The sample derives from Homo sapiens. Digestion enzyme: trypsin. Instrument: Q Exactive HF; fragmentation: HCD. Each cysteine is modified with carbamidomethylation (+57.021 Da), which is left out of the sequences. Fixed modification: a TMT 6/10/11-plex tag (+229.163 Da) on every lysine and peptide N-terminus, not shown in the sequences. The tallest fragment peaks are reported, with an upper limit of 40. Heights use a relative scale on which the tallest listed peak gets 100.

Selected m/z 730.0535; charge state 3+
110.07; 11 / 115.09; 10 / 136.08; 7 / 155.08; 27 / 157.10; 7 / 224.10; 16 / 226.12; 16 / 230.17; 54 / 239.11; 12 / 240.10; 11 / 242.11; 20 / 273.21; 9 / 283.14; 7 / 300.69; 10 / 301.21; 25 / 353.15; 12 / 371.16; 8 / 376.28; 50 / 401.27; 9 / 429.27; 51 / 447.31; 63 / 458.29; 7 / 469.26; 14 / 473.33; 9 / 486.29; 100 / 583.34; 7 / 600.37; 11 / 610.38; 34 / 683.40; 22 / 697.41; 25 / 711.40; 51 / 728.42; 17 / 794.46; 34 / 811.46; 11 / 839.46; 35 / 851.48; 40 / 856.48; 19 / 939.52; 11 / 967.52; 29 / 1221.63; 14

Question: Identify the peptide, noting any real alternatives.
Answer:
1) AQGPQQQPGSEGPSYAK | 0.99

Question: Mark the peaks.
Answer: 136.08 (Y immonium) | 155.08 (int. GP) | 224.10 (int. PGS-H2O) | 226.12 (int. PQ) | 230.17 (whole tag) | 242.11 (int. PGS) | 273.21 (a1) | 283.14 (int. QGP) | 301.21 (b1) | 371.16 (int. PGSE) | 376.28 (y1) | 401.27 (a2) | 429.27 (b2) | 447.31 (y2) | 458.29 (a3) | 469.26 (b3-NH3) | 486.29 (b3) | 583.34 (b4) | 610.38 (y3) | 683.40 (a5) | 697.41 (y4) | 711.40 (b5) | 794.46 (y5) | 811.46 (a6) | 839.46 (b6) | 851.48 (y6) | 939.52 (a7) | 967.52 (b7) | 1221.63 (y10)

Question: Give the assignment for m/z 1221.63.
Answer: m/z 1221.63 is identified as y10, representing the last 10 residues (PGSEGPSYAK), charge 1+.

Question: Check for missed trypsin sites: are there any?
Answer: Zero.

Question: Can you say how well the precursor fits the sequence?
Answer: The calculated value is m/z 730.0515, and the resulting error is +2.8 ppm.

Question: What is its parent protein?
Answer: Mitochondrial import inner membrane translocase subunit TIM50 (TIMM50, Q3ZCQ8), residues 48 to 64.